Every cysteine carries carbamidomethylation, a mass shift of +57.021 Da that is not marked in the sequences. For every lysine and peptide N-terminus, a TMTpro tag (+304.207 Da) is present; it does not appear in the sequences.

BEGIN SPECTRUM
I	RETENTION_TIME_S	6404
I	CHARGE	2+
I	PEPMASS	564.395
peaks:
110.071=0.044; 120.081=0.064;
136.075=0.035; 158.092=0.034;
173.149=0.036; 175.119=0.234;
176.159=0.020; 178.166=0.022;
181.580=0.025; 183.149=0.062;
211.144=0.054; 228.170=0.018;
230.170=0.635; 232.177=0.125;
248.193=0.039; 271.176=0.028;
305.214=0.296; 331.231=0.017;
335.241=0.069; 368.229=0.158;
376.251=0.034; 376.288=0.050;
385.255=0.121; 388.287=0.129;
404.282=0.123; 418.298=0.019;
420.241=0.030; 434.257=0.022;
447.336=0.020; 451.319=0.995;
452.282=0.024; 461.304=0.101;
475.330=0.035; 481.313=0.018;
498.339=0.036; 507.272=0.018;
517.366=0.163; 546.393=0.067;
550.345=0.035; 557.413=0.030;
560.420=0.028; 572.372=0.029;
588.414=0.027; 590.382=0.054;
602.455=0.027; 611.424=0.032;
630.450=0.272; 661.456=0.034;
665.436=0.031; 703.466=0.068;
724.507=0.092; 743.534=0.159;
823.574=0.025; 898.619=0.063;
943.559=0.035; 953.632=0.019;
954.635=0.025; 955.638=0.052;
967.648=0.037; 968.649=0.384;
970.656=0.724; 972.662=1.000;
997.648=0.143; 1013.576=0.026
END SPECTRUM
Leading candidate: VILLLPR
Chance of being right: 45%
Other contenders: VLLLLPR [45%]; VILLPLR [5%]
Observed mass: 1126.775 Da
Fragment annotation under the best match: 305.214 -> whole tag, 630.450 -> b3, 175.119 -> y1, 517.366 -> b2, 743.534 -> b4, 368.229 -> y3-17, 404.282 -> b1, 385.255 -> y3, 724.507 -> y6, 376.288 -> a1, 498.339 -> y4, 158.092 -> y1-17, 611.424 -> y5, 602.455 -> a3, 481.313 -> y4-17

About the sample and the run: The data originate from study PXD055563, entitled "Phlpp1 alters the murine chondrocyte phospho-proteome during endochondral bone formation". The biological material was derived from Mus musculus. Sample conditions: material: chondrocytes; extract: total protein (unenriched); fraction: 03. Proteolytic enzyme: trypsin. The data come from Orbitrap Fusion Lumos.